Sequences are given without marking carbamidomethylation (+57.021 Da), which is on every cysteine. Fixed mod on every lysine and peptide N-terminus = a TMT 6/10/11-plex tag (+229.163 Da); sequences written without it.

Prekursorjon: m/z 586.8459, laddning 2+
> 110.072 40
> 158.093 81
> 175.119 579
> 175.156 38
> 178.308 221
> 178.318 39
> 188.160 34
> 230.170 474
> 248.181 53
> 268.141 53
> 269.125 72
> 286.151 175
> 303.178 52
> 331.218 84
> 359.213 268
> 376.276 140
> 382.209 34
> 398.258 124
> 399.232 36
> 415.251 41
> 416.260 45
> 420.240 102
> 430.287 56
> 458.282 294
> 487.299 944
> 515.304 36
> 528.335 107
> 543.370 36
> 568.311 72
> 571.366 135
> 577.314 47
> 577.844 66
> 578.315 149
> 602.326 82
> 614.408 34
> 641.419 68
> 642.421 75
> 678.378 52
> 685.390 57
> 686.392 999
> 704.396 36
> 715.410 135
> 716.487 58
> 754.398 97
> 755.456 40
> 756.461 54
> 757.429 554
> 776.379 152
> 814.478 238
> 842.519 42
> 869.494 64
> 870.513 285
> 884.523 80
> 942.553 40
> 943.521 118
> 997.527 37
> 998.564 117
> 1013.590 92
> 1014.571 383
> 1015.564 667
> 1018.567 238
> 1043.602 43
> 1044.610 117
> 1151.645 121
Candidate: EVIDALQR (very high)
Share of listed intensity explained: 58%
Neutral mass: 1171.677 Da
Order not shown by the fragments: none
Fragment assignments: 158.093: y1-NH3 | 175.119: y1 | 230.170: whole tag | 286.151: y2-NH3 | 303.178: y2 | 331.218: a1 | 359.213: b1 | 399.232: y3-NH3 | 416.260: y3 | 430.287: a2 | 458.282: b2 | 487.299: y4 | 543.370: a3 | 571.366: b3 | 577.844: precursor-H2O++ | 602.326: y5 | 686.392: b4 | 715.410: y6 | 757.429: b5 | 814.478: y7 | 842.519: a6 | 870.513: b6 | 998.564: b7
Probably co-isolated: GGALINQLR (2+), giving 415.251: b3 | 528.335: b4 | 641.419: b5 | 755.456: b6

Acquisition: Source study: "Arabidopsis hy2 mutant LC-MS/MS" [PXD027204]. Sample species: Arabidopsis thaliana. Sample details: strain: Col-4; material: seedlings; genotype: wild type; medium: half-strength Murashige and Skoog, 1% sucrose, agar; fraction: 5. The proteins were cleaved with trypsin. MS2 spectra: HCD, acquired on Orbitrap Fusion Lumos.